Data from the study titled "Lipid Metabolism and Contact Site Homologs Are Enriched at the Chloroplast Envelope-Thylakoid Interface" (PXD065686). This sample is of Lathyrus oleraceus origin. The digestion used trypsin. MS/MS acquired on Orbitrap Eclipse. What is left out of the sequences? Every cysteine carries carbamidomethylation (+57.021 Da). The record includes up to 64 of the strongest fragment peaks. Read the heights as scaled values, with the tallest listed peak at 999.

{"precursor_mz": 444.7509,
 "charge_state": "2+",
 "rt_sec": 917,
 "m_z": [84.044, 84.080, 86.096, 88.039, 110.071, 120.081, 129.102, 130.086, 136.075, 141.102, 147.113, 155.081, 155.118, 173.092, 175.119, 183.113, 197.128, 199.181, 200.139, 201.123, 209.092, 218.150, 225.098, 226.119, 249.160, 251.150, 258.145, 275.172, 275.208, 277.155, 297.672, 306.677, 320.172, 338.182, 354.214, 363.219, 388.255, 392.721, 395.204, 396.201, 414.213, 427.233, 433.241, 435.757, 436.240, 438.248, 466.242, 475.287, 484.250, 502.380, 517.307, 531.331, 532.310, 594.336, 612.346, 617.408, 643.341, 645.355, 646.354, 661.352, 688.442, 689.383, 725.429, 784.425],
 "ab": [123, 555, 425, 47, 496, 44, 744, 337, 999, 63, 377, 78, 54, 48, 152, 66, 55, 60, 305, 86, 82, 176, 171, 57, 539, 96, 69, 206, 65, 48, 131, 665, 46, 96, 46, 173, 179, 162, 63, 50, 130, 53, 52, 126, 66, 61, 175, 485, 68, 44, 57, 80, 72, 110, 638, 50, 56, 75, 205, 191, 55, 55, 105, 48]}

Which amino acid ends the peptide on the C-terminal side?
Lysine (K).

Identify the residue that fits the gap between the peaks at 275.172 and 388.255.
Gap: 113.083 | Match: leucine or isoleucine (L/I) | Residue mass: 113.084

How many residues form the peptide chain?
Peptide length = 8 residues.

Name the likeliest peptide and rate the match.
YLHSIGAK - confident

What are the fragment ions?
147.113: y1
218.150: y2
275.172: y3
388.255: y4
475.287: y5
612.346: y6
306.677: y6^2
725.429: y7
363.219: y7^2
277.155: b2
414.213: b3
129.102: y1-H2O
130.086: y1-NH3
200.139: y2-H2O
201.123: y2-NH3
258.145: y3-NH3
594.336: y6-H2O
297.672: y6-H2O^2
354.214: y7-H2O^2
396.201: b3-H2O
249.160: a2
436.240: parent-NH3^2
225.098: int HS
251.150: int LH
320.172: int LHS-H2O
338.182: int LHS
395.204: int HSIG
84.080: immonium K-NH3
86.096: immonium L/I
110.071: immonium H
136.075: immonium Y

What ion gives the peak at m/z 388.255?
Peak m/z 388.255 -> y4: the last 4 residues (IGAK), charge 1+.

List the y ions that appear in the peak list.
y1, y2, y3, y4, y5, y6 and y7.

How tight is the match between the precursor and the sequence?
The mass error is +0.8 ppm, as the calculated m/z is 444.7505.